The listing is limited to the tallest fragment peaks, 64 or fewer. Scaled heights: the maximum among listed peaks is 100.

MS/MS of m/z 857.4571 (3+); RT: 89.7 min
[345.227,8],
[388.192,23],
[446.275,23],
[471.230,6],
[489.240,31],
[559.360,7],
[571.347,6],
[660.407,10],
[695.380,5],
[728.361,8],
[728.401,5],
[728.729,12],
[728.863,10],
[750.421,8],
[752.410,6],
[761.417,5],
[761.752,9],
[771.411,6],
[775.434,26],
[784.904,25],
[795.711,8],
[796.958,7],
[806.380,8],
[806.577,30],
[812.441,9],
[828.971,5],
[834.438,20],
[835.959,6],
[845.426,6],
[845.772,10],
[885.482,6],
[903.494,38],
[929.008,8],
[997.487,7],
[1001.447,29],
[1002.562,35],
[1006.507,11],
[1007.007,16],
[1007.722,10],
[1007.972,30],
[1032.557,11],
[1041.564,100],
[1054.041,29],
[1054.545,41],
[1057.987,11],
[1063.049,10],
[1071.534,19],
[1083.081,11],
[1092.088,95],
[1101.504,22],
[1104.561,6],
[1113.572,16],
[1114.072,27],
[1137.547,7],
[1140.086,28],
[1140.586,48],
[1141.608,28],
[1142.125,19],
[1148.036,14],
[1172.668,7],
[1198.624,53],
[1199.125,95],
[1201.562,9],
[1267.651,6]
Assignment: [Formyl]-M[Oxidation]IVTPQSNRPVMGIVQDTLTAVR
Probability: 55%
Ion assignments: {"345.23": "y3", "388.19": "b3", "446.28": "y4", "471.23": "b4-H2O", "489.24": "b4", "559.36": "y5", "660.41": "y6", "728.36": "b13++", "728.86": "b13++ isotope", "750.42": "y14++", "761.42": "y21+++", "761.75": "y21+++ isotope", "775.43": "y7", "784.90": "b14++", "834.44": "b15++", "903.49": "y8", "929.01": "y17++", "1002.56": "y9", "1006.51": "b18++", "1007.01": "b18++ isotope", "1032.56": "y19-H2O++", "1041.56": "y19++", "1054.04": "b19-H2O++", "1054.55": "b19-H2O++ isotope", "1063.05": "b19++", "1071.53": "b9", "1083.08": "y20-H2O++", "1092.09": "y20++", "1104.56": "b20-H2O++", "1113.57": "b20++", "1114.07": "b20++ isotope", "1140.09": "b21-H2O++", "1140.59": "b21-NH3++", "1172.67": "y11", "1198.62": "b22++", "1199.13": "b22++ isotope", "1267.65": "b11"}

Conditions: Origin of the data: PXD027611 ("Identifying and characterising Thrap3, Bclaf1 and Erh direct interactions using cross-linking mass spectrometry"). The origin of the sample is Mus musculus. The sample: strain: mouse embryonic stem cells; material: nuclear extract; treatment: DSSO cross-linking; extract: anti-ARID1A immunoprecipitation, high-pH reversed-phase fractionated. Proteins were proteolysed with trypsin. Mass spectrometer Orbitrap Fusion Lumos, fragmentation CID.